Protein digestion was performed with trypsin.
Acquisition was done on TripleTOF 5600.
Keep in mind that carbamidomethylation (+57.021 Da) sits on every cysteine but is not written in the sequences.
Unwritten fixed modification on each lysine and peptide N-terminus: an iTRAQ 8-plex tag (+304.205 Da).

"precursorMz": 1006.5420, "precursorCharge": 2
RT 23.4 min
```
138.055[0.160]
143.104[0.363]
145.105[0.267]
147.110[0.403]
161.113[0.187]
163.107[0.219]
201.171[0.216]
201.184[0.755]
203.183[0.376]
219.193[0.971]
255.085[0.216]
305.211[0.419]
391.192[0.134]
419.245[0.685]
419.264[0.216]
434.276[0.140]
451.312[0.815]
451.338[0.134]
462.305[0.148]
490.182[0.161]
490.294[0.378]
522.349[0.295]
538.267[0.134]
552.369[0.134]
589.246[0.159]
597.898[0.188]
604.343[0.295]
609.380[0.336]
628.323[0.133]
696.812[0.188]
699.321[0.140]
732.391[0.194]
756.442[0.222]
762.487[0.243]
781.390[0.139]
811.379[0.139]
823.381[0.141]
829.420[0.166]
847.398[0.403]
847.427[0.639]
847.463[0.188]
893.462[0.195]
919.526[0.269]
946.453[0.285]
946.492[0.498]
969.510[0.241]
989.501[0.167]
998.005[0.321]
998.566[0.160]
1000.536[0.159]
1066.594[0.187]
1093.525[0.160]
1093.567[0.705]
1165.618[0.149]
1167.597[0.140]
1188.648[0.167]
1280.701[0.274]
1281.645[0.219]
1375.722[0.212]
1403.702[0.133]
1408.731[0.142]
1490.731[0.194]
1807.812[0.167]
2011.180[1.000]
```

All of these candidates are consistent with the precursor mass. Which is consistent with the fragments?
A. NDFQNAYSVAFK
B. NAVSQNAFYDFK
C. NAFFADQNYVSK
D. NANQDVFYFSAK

Best fit: D

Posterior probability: 0.99
Ion assignments:
305.211	cleaved tag
419.264	b(1)+
451.312	y(1)+
462.305	a(2)+
490.294	b(2)+
522.349	y(2)+
604.343	b(3)+
609.380	y(3)+
732.391	b(4)+
756.442	y(4)+
829.420	b(5)-H2O+
847.427	b(5)+
919.526	y(5)+
946.492	b(6)+
998.005	precursor-NH3++
1066.594	y(6)+
1093.567	b(7)+
1280.701	y(8)+
1403.702	b(9)+
1408.731	y(9)+
1490.731	b(10)+